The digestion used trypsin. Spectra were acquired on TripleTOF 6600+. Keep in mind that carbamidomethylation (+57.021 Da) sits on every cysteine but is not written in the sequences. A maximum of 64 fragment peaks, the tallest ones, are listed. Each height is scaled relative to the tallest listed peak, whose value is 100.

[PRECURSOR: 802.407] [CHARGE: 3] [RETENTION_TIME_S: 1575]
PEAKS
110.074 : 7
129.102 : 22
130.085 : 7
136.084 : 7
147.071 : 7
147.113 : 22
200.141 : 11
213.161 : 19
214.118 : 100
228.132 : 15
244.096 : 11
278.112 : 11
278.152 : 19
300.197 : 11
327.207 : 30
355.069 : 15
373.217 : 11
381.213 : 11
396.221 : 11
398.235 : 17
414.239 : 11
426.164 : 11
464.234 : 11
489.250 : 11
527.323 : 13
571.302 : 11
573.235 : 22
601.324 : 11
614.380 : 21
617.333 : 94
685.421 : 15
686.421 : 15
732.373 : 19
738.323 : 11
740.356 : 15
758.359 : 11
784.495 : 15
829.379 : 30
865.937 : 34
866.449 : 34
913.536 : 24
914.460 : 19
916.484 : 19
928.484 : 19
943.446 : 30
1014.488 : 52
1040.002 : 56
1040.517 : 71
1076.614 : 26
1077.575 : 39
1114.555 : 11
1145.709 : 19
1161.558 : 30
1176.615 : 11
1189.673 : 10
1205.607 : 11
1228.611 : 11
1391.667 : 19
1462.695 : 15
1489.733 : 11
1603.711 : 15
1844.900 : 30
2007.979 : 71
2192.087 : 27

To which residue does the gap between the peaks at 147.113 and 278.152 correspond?
Gap of 131.039 observed, consistent with residue mass 131.040 for methionine (M).

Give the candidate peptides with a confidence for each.
VNIAYNPSPFKEEIADPEIMK (confidence 0.99)

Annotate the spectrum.
m/z 147.113: y1 +K
m/z 278.152: y2 +M
m/z 617.333: y5 +PEI
m/z 732.373: y6 +D
m/z 916.484: y8 +IA
m/z 865.937: y15++
m/z 1844.900: y16 +N
m/z 2007.979: y17 +Y
m/z 1040.002: y18++ +A
m/z 2192.087: y19 +I
m/z 214.118: b2 +VN
m/z 327.207: b3 +I
m/z 398.235: b4 +A
m/z 1489.733: b13
m/z 129.102: y1-H2O
m/z 130.085: y1-NH3
m/z 914.460: y16-NH3++
m/z 381.213: b4-NH3
m/z 200.141: int(NI-CO)
m/z 228.132: int(NI)
m/z 278.112: int(YN)
Further peaks fit a co-eluting peptide: EGEQFANAFFSTEK [z=2] - y4 464.234, y8 943.446, y9 1014.488, y10 1161.558